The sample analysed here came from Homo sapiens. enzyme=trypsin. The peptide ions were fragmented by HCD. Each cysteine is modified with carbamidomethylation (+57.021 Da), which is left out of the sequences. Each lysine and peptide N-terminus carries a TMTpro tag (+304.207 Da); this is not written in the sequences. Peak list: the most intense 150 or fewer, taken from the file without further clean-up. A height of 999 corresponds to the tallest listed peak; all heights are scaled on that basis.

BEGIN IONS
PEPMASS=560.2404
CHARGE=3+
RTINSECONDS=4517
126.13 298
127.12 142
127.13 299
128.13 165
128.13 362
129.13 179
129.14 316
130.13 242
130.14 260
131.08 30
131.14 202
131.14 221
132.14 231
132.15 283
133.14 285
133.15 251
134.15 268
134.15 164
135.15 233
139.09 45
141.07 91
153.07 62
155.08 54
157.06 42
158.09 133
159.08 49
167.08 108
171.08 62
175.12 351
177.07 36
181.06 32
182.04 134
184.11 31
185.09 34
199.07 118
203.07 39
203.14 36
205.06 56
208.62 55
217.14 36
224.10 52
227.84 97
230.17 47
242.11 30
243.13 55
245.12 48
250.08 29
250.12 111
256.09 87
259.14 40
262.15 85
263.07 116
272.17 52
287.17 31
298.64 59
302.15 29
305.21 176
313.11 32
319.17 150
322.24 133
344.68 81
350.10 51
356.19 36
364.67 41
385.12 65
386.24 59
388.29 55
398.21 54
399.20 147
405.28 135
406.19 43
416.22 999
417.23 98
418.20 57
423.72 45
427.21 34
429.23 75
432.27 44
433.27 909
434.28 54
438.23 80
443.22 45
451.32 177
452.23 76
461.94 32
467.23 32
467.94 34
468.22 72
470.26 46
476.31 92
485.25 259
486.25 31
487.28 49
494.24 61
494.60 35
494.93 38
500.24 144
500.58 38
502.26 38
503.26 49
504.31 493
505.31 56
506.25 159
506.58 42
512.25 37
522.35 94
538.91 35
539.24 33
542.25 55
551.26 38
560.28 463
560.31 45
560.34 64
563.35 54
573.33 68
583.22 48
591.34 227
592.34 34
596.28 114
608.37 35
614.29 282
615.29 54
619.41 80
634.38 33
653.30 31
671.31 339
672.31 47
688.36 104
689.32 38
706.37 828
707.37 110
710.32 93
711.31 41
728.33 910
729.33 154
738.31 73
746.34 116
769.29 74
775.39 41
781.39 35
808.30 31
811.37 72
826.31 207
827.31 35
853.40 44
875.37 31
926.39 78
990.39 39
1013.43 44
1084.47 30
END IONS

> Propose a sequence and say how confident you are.
QASDM(ox)GGES(ph)PGSR
Probability correct: 0.99

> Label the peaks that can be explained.
* 126.13 = tag reporter
* 127.12 = tag reporter
* 127.13 = tag reporter
* 128.13 = tag reporter
* 128.13 = tag reporter
* 129.13 = tag reporter
* 129.14 = tag reporter
* 130.13 = tag reporter
* 130.14 = tag reporter
* 131.08 = AS-CO internal
* 131.14 = tag reporter
* 131.14 = tag reporter
* 132.14 = tag reporter
* 132.15 = tag reporter
* 133.14 = tag reporter
* 133.15 = tag reporter
* 134.15 = tag reporter
* 134.15 = tag reporter
* 135.15 = tag reporter
* 141.07 = AS-H2O internal
* 155.08 = PG internal
* 158.09 = y1-NH3
* 159.08 = AS internal
* 175.12 = y1
* 177.07 = M(ox)G-CO internal
* 203.07 = SD internal
* 205.06 = M(ox)G internal
* 208.62 = y4^2
* 224.10 = PGS-H2O internal
* 242.11 = PGS internal
* 243.13 = y5-H3PO4^2
* 245.12 = y2-NH3
* 262.15 = y2
* 263.07 = DM(ox) internal
* 302.15 = y3-NH3
* 305.21 = cleaved tag
* 319.17 = y3
* 350.10 = SDM(ox) internal
* 364.67 = y8-H3PO4^2
* 398.21 = y4-H2O
* 399.20 = y4-NH3
* 405.28 = a1
* 416.22 = y4
* 417.23 = y4 isotope
* 433.27 = b1
* 434.28 = b1 isotope
* 476.31 = a2
* 485.25 = y5-H3PO4
* 486.25 = y5-H3PO4 isotope
* 487.28 = b2-NH3
* 504.31 = b2
* 505.31 = b2 isotope
* 538.91 = precursor-CH4SO^3
* 539.24 = precursor-CH4SO^3 isotope
* 563.35 = a3
* 573.33 = b3-H2O
* 583.22 = y5
* 591.34 = b3
* 592.34 = b3 isotope
* 614.29 = y6-H3PO4
* 615.29 = y6-H3PO4 isotope
* 671.31 = y7-H3PO4
* 672.31 = y7-H3PO4 isotope
* 688.36 = b4-H2O
* 706.37 = b4
* 707.37 = b4 isotope
* 728.33 = y8-H3PO4
* 729.33 = y8-H3PO4 isotope
* 769.29 = y7
* 808.30 = y8-H2O
* 826.31 = y8
* 827.31 = y8 isotope
* 853.40 = b5
* 875.37 = y9-H3PO4
* 990.39 = y10-H3PO4

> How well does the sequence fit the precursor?
Using the theoretical m/z of 560.2403, one obtains an error of +0.2 ppm.